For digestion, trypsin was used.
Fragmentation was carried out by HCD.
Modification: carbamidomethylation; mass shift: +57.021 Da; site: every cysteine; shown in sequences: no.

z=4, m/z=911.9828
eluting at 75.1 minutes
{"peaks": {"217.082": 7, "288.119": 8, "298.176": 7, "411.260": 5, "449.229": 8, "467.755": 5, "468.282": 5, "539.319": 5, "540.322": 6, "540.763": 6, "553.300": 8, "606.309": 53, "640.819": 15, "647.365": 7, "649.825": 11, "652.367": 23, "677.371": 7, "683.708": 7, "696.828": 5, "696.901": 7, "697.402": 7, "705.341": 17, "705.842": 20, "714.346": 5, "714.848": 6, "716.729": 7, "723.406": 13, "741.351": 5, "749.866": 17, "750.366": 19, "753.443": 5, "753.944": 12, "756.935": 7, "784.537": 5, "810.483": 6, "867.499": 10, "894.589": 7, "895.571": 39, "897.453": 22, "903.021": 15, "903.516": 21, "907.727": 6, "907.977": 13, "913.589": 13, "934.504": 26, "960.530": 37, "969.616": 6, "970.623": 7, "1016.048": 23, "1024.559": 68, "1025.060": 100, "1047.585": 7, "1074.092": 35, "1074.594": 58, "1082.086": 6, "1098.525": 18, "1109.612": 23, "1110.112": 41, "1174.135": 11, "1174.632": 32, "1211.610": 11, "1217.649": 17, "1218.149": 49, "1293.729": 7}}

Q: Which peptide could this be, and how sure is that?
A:
1) [Carbamyl]-LPENVVAMSNLSEAVQDADLLVFVIPHQFIHR (prob. 0.99)

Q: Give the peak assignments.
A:
288.119	int. SEA
467.755	y7^2
540.322	y13^3
647.365	y10^2
696.901	y11^2
697.402	y11^2 13C
753.443	y12^2
867.499	y14^2
897.453	b8
903.021	y15^2
903.516	y15^2 13C
907.727	precursor-17^4
907.977	precursor-17^4 13C
934.504	y7
960.530	y16^2
1016.048	y17-17^2
1024.559	y17^2
1025.060	y17^2 13C
1047.585	y8
1074.092	y18^2
1074.594	y18^2 13C
1098.525	b10
1109.612	y19^2
1110.112	y19^2 13C
1174.135	y20^2
1211.610	b11
1217.649	y21^2
1293.729	y10

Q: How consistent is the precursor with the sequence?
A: m/z (calc) = 911.9778; error = +5.5 ppm.

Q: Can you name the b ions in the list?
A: b8, b10 and b11.